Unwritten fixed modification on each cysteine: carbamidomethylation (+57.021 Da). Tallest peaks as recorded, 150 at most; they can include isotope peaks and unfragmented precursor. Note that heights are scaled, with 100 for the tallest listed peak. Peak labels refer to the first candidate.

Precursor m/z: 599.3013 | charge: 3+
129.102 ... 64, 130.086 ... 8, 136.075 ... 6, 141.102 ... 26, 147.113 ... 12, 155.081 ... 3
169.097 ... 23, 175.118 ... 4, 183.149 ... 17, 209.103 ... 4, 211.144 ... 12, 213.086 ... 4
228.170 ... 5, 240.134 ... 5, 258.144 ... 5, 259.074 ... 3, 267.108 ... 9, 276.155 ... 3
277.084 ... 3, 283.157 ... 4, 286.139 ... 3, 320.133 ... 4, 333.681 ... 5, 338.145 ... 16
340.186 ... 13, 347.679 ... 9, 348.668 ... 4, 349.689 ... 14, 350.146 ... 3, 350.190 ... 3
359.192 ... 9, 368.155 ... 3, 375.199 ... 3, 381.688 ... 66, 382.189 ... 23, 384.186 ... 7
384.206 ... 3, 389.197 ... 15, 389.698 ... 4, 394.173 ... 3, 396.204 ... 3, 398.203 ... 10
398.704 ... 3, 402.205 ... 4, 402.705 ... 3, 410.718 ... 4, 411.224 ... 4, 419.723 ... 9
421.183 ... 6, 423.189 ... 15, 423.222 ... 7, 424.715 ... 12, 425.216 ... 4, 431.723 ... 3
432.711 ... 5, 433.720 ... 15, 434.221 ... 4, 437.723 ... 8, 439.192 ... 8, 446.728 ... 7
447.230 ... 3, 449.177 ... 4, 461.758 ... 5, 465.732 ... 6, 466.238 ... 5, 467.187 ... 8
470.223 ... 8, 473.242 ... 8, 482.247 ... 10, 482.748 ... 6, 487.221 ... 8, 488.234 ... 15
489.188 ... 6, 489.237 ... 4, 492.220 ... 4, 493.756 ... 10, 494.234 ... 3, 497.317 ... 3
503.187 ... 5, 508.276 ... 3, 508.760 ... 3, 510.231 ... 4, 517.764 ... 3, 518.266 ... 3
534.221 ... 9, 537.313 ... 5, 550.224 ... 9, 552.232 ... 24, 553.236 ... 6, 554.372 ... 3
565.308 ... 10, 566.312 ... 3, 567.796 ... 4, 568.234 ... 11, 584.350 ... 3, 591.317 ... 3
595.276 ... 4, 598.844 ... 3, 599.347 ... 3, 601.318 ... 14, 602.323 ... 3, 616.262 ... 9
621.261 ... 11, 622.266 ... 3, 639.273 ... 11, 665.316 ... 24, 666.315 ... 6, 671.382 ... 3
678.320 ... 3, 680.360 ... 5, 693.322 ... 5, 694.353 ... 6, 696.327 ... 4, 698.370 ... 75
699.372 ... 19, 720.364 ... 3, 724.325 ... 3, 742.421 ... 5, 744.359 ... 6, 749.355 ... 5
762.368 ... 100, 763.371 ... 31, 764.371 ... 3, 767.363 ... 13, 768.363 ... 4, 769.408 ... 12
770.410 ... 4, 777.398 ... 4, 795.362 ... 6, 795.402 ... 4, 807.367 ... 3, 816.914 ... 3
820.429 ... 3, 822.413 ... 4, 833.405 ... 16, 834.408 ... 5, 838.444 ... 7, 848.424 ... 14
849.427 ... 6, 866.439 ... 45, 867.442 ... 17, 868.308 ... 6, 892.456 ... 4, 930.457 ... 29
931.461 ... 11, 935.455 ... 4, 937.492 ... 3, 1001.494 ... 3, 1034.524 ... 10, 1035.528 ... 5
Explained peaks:
  147.11 y1
  276.16 y2
  423.19 y3
  552.23 y4
  665.32 y5
  762.37 y6
  381.69 y6++
  833.41 y7
  930.46 y8
  465.73 y8++
  1001.49 y9
  228.17 b2
  565.31 b5
  283.16 b5++
  694.35 b6
  347.68 b6++
  795.40 b7
  398.20 b7++
  866.44 b8
  433.72 b8++
  482.25 b9++
  1034.52 b10
  517.76 b10++
  129.10 y1-H2O
  130.09 y1-NH3
  258.14 y2-H2O
  359.19 y3-CH4SO
  488.23 y4-CH4SO
  534.22 y4-H2O
  601.32 y5-CH4SO
  698.37 y6-CH4SO
  744.36 y6-H2O
  349.69 y6-CH4SO++
  769.41 y7-CH4SO
  937.49 y9-CH4SO
  211.14 b2-NH3
  340.19 b3-NH3
  389.20 b7-H2O++
  848.42 b8-H2O
  424.72 b8-H2O++
  473.24 b9-H2O++
  508.76 b10-H2O++
  537.31 a5
  838.44 a8
  141.10 int AP-CO
  169.10 int AP
  209.10 int AH
  240.13 int APA
  259.07 int EM(+15.99)-H2O
  267.11 int HE
  277.08 int EM(+15.99)
  320.13 int EAH-H2O
  338.15 int EAH
  350.15 int HET-H2O
  368.16 int HET
  411.22 int APLE
  439.19 int AHET
  466.24 int KEAH
  467.19 int EAHE
  487.22 int PLEM(+15.99)
  508.28 int PAPLE
  616.26 int PLEM(+15.99)E
  350.19 y6-CH4SO++ M+1
  382.19 y6++ M+1
  389.70 b7-H2O++ M+1
  398.70 b7++ M+1
  425.22 b8-H2O++ M+1
  434.22 b8++ M+1
  482.75 b9++ M+1
  489.24 y4-CH4SO M+1
  518.27 b10++ M+1
  553.24 y4 M+1
  566.31 b5 M+1
  602.32 y5-CH4SO M+1
  666.32 y5 M+1
  699.37 y6-CH4SO M+1
  763.37 y6 M+1
  764.37 y6 M+2
  770.41 y7-CH4SO M+1
  834.41 y7 M+1
  849.43 b8-H2O M+1
  867.44 b8 M+1
  931.46 y8 M+1
  1035.53 b10 M+1
Best hit: VKEAHETAPAPLEM(+15.99)EK
Reliability: firm, 99%
Molecular formula: C77H126N20O27S
Calculated monoisotopic mass: 1794.8822 Da
Precursor error: -0.1 ppm
Explained intensity: 77%
Observed mass: 1794.882 Da

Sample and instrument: The specimen is from Homo sapiens. Conditions of this sample: clinical group: histologically normal; time: fetal; material: heart; extract: basic reversed-phase peptide fractionation; method: basic reversed-phase fractionation, LTQ Orbitrap Elite; fraction: 06. The enzyme used for digestion was trypsin. The spectra were recorded with HCD fragmentation.